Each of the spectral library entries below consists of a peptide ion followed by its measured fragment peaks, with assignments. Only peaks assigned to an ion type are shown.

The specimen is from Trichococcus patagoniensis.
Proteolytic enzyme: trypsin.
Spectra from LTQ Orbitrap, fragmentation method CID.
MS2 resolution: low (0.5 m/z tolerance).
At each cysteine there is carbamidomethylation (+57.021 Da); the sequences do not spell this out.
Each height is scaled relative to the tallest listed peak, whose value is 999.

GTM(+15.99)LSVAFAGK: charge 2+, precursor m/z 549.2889
• m=540.14 h=999 precursor-H2O(2+)
• m=676.20 h=201 b7
• m=939.69 h=140 y9
• m=493.51 h=134 y5
• m=679.30 h=128 y7
• m=470.28 h=127 y9(2+)
• m=422.33 h=98 y4
• m=775.55 h=93 y8-NH3
• m=592.37 h=88 y6
• m=506.23 h=66 b5
ID confidence: high, 99%

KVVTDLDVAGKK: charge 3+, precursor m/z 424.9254
• m=572.93 h=999 y11(2+)
• m=403.17 h=760 y4
• m=523.46 h=738 y10(2+)
• m=365.71 h=449 y7(2+)
• m=771.18 h=392 b7
• m=543.21 h=336 b5
• m=526.08 h=250 b5-NH3
• m=502.18 h=205 y5
• m=251.67 h=158 y5(2+)
• m=473.83 h=152 y9(2+)
• m=309.18 h=113 y6(2+) or b3-H2O
• m=946.40 h=111 y9
• m=404.26 h=100 y4 isotope
• m=656.33 h=92 b6
• m=772.35 h=80 b7 isotope
• m=526.96 h=66 b5-NH3 isotope
• m=544.19 h=49 b5 isotope
• m=147.12 h=31 y1
ID confidence: high, 99%